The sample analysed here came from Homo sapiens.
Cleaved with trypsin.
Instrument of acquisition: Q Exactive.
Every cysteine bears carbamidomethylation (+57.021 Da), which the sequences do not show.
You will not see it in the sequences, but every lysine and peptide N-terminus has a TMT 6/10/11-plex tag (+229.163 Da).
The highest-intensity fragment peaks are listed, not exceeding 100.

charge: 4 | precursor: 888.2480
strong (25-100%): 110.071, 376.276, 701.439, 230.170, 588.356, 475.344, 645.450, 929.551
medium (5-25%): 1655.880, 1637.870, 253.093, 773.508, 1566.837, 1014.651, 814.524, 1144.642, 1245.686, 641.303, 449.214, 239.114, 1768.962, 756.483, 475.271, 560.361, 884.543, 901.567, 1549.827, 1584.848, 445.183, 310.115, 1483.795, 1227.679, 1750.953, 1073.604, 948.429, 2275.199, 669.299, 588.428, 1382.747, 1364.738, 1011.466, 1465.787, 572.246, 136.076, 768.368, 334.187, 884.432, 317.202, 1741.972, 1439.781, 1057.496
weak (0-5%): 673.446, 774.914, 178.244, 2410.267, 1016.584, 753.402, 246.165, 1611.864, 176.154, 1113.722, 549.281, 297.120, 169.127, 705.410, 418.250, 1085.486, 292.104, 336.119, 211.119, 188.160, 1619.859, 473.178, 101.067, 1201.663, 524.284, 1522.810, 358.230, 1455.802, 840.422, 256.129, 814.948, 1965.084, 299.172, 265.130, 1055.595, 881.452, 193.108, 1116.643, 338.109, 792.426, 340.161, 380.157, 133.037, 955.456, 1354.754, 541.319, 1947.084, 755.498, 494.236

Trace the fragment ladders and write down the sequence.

The 4+ precursor ion, m/z 888.2480, has neutral mass 3548.963 Da.

Reading from the C-terminal end, the y series starts at water plus a proton (19.018):
y1 376.276: +357.258 = K(+229.16)
y2 475.344: +99.068 = V
y3 588.428: +113.084 = L/I
y4 645.450: +57.022 = G
y5 773.508: +128.058 = Q
y6 901.567: +128.059 = Q
y7 1014.651: +113.084 = L/I
y8 1113.722: +99.071 = V
Delta mass, final y ion to intact peptide (MH+): 2436.25 = residues left unassigned

From a start of one proton (1.007), the b ions read from the N-terminal end:
b1 317.202: +316.195 = S with the terminal +229.16
b2 418.250: +101.048 = T
b3 475.271: +57.021 = G
b4 588.356: +113.085 = L/I
b5 701.439: +113.083 = L/I
b6 814.524: +113.085 = L/I
b7 929.551: +115.027 = D
b8 1016.584: +87.033 = S
b9 1073.604: +57.020 = G
b10 1144.642: +71.038 = A
b11 1245.686: +101.044 = T
b12 1382.747: +137.061 = H
b13 1483.795: +101.048 = T
b14 1584.848: +101.053 = T
b15 1655.880: +71.032 = A
b16 1768.962: +113.082 = L/I
b18 1965.084: +196.122 = possibly P + V

Given the precursor mass, the b ion at 1965.084 and the y ion at 1113.722 break bonds that are 472.17 apart: residues left unassigned

Combined: STGLLLDSGATHTTAL[gap 196.122][gap 472.17]VLQQGLVK. These steps give only the mass of each gap. I and L are not distinguished.

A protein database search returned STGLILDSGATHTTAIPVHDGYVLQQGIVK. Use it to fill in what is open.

PV weighs 196.121, for the gap of 196.122.
HDGY weighs 472.171, for the gap of 472.17.
Calculated mass 3548.961 Da; observed 3548.963 Da.

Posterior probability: 0.99
Peak labels: y1 376.276, y2 475.344, y3 588.428, y4 645.450, y5 773.508, y6 901.567, y7 1014.651, y8 1113.722, b1 317.202, b2 418.250, b3 475.271, b4 588.356, b5 701.439, b6 814.524, b7 929.551, b8 1016.584, b9 1073.604, b10 1144.642, b11 1245.686, b12 1382.747, b13 1483.795, b14 1584.848, b15 1655.880, b16 1768.962, b18 1965.084, y5-NH3 756.483, y6-NH3 884.543, b9-H2O 1055.595, b11-H2O 1227.679, b12-H2O 1364.738, b13-H2O 1465.787, b15-H2O 1637.870, b16-H2O 1750.953, b18-H2O 1947.084, a4 560.361, a5 673.446, a10 1116.643, a12 1354.754, a13 1455.802, internal TH-CO 211.119, internal TH 239.114, internal HD 253.093, internal QGI 299.172, internal HDG 310.115, internal PVH 334.187, internal DGY 336.119, internal THT 340.161, internal PVHD 449.214, internal HDGY 473.178, internal PVHDGY 669.299, immonium H 110.071, immonium Y 136.076, intact tag 230.170